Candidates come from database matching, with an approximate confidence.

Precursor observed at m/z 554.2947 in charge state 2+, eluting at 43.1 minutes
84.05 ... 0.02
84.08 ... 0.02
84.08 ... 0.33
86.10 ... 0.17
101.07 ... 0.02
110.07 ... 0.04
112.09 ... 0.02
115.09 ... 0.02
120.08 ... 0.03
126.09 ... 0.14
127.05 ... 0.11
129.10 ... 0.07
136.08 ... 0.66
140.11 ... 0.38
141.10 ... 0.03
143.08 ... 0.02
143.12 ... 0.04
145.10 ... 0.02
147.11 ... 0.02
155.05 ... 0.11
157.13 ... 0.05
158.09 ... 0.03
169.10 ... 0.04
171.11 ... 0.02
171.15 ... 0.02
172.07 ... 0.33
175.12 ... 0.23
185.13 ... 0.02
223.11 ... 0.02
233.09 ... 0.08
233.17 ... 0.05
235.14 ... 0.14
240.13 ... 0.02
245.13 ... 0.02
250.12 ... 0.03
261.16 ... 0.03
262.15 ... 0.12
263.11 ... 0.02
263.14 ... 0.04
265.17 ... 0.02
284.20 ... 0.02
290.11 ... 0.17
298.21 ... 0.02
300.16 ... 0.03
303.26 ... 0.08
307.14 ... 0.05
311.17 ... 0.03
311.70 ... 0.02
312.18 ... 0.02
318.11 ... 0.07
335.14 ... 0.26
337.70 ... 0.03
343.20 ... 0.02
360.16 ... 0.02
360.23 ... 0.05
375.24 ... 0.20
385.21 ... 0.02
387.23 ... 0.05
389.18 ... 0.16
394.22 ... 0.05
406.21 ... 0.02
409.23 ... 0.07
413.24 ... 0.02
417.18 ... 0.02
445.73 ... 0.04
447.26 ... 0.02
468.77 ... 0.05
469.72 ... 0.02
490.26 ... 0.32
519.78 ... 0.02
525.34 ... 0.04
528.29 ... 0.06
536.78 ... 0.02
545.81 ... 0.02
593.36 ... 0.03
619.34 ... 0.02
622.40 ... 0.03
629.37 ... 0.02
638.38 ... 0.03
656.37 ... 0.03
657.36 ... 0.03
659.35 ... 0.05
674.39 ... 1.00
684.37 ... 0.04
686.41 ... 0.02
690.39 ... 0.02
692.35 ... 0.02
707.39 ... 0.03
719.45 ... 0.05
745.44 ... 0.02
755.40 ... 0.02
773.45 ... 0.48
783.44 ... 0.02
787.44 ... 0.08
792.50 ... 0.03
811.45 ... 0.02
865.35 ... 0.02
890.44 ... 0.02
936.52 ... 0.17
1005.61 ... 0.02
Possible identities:
  GNYVK[+56.0262]DLSR [probable, 90%]
Molecular formula: C48H78N14O16
Calculated monoisotopic mass: 1106.5720 Da
Precursor mass error: +2.5 ppm
Bonds covered: 7 of 8
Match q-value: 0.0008
Measured neutral mass: 1106.575 Da
Ions assigned: 175.12 is y1, 262.15 is y2, 375.24 is y3, 490.26 is y4, 674.39 is y5, 337.70 is y5^2, 773.45 is y6, 387.23 is y6^2, 936.52 is y7, 468.77 is y7^2, 172.07 is b2, 335.14 is b3, 158.09 is y1-NH3, 245.13 is y2-NH3, 656.37 is y5-H2O, 657.36 is y5-NH3, 155.05 is b2-NH3, 318.11 is b3-NH3, 417.18 is b4-NH3, 307.14 is a3, 235.14 is int YV-CO, 263.14 is int YV, 284.20 is int VK[+56.0262], 300.16 is int K[+56.0262]D, 413.24 is int K[+56.0262]DL, 86.10 is L/I immonium, 112.09 is R-NH3 immonium, 136.08 is Y immonium

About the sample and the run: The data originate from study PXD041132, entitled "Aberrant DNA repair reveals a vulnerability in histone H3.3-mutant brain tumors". This sample is of Homo sapiens origin. Conditions of this sample: strain: U2OS; material: cells (histone gel bands from total extract). Enzyme: trypsin. Fragmentation: HCD; instrument: Q Exactive HF.